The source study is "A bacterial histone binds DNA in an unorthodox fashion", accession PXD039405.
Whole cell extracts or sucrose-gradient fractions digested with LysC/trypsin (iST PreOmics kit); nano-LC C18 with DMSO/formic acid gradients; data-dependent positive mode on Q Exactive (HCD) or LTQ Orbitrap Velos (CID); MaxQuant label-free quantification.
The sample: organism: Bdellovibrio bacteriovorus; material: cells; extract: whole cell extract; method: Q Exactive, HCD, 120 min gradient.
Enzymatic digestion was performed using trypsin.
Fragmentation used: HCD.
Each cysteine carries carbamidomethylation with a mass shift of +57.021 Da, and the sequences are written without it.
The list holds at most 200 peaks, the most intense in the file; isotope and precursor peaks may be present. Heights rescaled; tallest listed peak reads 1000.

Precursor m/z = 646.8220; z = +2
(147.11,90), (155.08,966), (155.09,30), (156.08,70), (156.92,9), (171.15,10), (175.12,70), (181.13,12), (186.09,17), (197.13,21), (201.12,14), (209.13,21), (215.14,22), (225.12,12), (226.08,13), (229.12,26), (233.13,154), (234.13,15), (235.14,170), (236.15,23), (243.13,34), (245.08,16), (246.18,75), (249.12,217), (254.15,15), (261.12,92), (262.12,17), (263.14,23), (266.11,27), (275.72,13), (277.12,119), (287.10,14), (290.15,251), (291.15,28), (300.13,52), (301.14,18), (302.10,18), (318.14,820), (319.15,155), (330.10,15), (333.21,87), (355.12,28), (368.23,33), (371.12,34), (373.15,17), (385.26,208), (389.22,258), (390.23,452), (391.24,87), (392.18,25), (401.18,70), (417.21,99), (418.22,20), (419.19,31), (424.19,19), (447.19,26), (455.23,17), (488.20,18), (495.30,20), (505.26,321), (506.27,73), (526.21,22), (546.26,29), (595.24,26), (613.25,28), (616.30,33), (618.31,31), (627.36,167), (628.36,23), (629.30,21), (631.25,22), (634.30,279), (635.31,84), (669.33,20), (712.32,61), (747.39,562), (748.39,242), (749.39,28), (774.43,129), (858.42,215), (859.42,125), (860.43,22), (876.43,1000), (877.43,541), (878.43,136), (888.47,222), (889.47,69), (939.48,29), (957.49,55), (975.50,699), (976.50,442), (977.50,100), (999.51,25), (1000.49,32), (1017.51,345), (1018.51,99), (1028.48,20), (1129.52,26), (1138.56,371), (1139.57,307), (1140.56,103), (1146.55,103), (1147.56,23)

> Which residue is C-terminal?
K = lysine.

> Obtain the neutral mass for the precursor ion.
With 1.00728 as the proton mass, (m/z − 1.00728) × 2 = 1291.629 Da.

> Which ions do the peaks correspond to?
147.11 = y_1 +K, 246.18 = y_2 +V, 333.21 = y_3 +S, 390.23 = y_4 +G, 505.26 = y_5 +D, 634.30 = y_6 +E, 747.39 = y_7 +L, 876.43 = y_8 +E, 975.50 = y_9 +V, 1138.56 = y_10 +Y, 618.31 = y_11++ +P, 155.08 = b_2 +GP, 318.14 = b_3 +Y, 417.21 = b_4 +V, 546.26 = b_5 +E, 616.30 = y_6-H2O, 858.42 = y_8-H2O, 957.49 = y_9-H2O, 300.13 = b_3-H2O, 290.15 = a_3, 389.22 = a_4, 201.12 = internal-VE-CO, 215.14 = internal-EL-CO, 225.12 = internal-EL-H2O, 229.12 = internal-VE, 233.13 = internal-PY-CO, 235.14 = internal-YV-CO, 243.13 = internal-EL, 245.08 = internal-ED, 261.12 = internal-PY, 263.14 = internal-YV, 302.10 = internal-EDG, 392.18 = internal-YVE, 156.08 = b_2 iso1, 234.13 = internal-PY-CO iso1, 236.15 = internal-YV-CO iso1, 262.12 = internal-PY iso1, 291.15 = a_3 iso1, 301.14 = b_3-H2O iso1, 319.15 = b_3 iso1, 391.24 = y_4 iso1, 418.22 = b_4 iso1, 506.27 = y_5 iso1, 635.31 = y_6 iso1, 748.39 = y_7 iso1, 749.39 = y_7 iso2, 859.42 = y_8-H2O iso1, 860.43 = y_8-H2O iso2, 877.43 = y_8 iso1, 878.43 = y_8 iso2, 976.50 = y_9 iso1, 977.50 = y_9 iso2, 1139.57 = y_10 iso1, 1140.56 = y_10 iso2

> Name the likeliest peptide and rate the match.
GPYVELEDGSVK
Assignment confidence: 99%
Looks chimeric with: FEENFNQPIR (2+, m/z 647.31): 175.12 = y_1, 277.12 = b_2, 385.26 = y_3, 627.36 = y_5, 774.43 = y_6, 888.47 = y_7, 1017.51 = y_8, 1146.55 = y_9